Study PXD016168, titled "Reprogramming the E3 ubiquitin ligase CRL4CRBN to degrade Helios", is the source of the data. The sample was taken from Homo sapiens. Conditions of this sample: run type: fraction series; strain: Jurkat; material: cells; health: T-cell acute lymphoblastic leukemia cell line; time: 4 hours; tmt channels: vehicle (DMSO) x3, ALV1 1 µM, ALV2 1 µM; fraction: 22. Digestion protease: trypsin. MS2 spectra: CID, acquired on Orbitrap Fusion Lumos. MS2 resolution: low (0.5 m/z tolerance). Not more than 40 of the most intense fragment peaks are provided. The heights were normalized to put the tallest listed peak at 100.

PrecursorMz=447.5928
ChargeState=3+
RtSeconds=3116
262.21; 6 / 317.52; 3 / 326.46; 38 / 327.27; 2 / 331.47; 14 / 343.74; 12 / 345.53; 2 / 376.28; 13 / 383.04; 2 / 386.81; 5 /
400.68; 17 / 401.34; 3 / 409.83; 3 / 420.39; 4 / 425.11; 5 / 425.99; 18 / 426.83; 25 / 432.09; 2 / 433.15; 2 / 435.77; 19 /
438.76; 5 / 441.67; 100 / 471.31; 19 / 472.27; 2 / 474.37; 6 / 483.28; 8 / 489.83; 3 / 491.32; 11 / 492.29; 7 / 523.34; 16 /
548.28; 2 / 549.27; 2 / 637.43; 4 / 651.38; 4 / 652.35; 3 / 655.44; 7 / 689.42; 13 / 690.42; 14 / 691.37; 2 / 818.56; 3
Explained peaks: 262.21 = y2++, 343.74 = y3++, 376.28 = y1, 400.68 = b6-H2O++, 409.83 = b6++, 426.83 = y5-H2O++, 435.77 = y5++, 441.67 = parent-H2O+++, 471.31 = b3, 472.27 = b3 isotope, 483.28 = b7++ or y6-H2O++, 523.34 = y2, 637.43 = b5-H2O, 655.44 = b5, 818.56 = b6
Sequence: [TMT6plex]-GAIPSYM[Oxidation]K[TMT6plex] (prob. 99%)
Modifications: a TMT 6/10/11-plex tag on the N-terminus, oxidation on M7 and a TMT 6/10/11-plex tag on K8
Formula: C55[13C]8H103N11[15N]2O16S
Intensity explained: 60%
Bond coverage: 4 of 7
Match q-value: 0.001
From protein: Serine/threonine-protein kinase 38 (STK38, Q15208)
Protein positions: 455-462